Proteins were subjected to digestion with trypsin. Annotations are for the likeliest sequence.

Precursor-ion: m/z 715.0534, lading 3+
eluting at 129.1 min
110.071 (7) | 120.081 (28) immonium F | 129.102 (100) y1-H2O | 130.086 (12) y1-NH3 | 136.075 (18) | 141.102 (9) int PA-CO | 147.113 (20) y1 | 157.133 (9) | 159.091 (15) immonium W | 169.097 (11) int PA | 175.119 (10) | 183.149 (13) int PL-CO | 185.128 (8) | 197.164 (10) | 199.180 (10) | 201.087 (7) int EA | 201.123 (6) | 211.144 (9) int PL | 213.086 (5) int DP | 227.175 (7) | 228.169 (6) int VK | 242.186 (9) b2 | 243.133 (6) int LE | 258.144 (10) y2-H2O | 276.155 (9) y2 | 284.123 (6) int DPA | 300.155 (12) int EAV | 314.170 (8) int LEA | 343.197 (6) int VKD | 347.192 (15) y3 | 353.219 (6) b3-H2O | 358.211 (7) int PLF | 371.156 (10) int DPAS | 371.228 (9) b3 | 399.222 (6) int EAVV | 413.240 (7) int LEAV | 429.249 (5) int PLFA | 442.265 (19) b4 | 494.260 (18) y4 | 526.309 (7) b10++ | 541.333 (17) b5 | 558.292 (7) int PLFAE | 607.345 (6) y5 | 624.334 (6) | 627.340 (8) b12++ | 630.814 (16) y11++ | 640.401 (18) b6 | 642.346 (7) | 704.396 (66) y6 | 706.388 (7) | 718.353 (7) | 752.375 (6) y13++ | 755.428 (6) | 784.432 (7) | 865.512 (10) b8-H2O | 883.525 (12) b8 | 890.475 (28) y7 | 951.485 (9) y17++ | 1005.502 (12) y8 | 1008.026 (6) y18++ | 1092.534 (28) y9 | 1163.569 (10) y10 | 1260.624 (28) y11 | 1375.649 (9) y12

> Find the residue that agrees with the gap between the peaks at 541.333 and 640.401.
That is a gap of 99.068, so it matches valine (V) (residue mass 99.068).

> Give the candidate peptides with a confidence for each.
KLEAVVKDPASDWPLFAEK (0.99)

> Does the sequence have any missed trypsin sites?
2, namely after K1 and K7.

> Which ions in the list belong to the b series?
b2, b3, b4, b5, b6, b8, b10 and b12.